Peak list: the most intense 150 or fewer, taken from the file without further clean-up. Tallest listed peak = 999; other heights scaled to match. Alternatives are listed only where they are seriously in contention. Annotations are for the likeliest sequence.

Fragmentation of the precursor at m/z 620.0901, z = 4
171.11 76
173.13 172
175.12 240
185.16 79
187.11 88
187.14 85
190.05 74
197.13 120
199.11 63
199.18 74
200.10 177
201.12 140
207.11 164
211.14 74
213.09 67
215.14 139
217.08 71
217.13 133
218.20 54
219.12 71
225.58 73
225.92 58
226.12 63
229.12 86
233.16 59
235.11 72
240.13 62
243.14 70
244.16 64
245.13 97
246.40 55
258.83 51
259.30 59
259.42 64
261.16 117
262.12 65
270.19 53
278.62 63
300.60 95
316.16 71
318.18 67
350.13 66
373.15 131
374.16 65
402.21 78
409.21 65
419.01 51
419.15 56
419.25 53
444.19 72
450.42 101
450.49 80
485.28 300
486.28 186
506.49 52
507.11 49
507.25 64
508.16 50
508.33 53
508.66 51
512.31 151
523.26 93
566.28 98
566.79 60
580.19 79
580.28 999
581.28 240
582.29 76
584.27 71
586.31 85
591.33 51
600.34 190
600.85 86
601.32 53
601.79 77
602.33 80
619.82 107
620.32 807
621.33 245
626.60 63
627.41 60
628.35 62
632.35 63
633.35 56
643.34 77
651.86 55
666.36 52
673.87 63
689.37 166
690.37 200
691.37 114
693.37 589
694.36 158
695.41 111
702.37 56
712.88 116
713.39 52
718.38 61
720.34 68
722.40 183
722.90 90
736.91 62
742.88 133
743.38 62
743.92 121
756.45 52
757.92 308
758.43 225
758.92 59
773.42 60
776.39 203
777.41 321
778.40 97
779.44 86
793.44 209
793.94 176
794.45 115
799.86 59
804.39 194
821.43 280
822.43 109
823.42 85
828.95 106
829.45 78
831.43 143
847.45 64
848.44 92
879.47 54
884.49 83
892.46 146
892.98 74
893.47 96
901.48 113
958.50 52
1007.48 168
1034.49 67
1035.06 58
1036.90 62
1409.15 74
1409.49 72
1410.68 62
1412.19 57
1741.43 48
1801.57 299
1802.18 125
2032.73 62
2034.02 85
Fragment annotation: 175.12 [y_1]; 270.19 [b_2]; 316.16 [internal PFA]; 402.21 [y_7-H2O++]; 409.21 [y_3]; 512.31 [b_4]; 523.26 [y_4]; 580.28 [y_5]; 581.28 [y_5 iso1]; 582.29 [y_5 iso2]; 591.33 [b_10-H2O++]; 600.34 [b_10++]; 690.37 [b_19+++]; 693.37 [y_6]; 694.36 [y_6 iso1]; 722.40 [b_12++]; 722.90 [b_12++ iso1]; 757.92 [b_13++]; 773.42 [b_6]; 793.44 [b_14++]; 804.39 [y_7-NH3]; 821.43 [y_7]; 822.43 [y_7 iso1]; 828.95 [b_15++]; 829.45 [b_15++ iso1]; 884.49 [b_16-NH3++]; 892.46 [y_8]; 892.98 [b_16++]; 901.48 [b_7]; 958.50 [b_8]; 1035.06 [b_19++]
Leading candidate: RLLEFNQGKLPFAAAQIGNSFR - 0.99
Modified residues: none
Molecular formula: C113H177N33O30
Precursor error: -1.1 ppm
Share of listed intensity explained: 32%
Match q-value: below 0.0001
Source protein: Glycine--tRNA ligase (GARS1, P41250)
Neutral mass: 2476.331 Da

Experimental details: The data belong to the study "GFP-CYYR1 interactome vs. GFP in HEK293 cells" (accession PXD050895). Sample species: Homo sapiens. Sample details: strain: HEK293; material: cell lysate; extract: GFP-Trap affinity pull-down. Digestion of the proteins employed trypsin. The mass spectrometer used was Q Exactive HF-X, with HCD as the fragmentation method.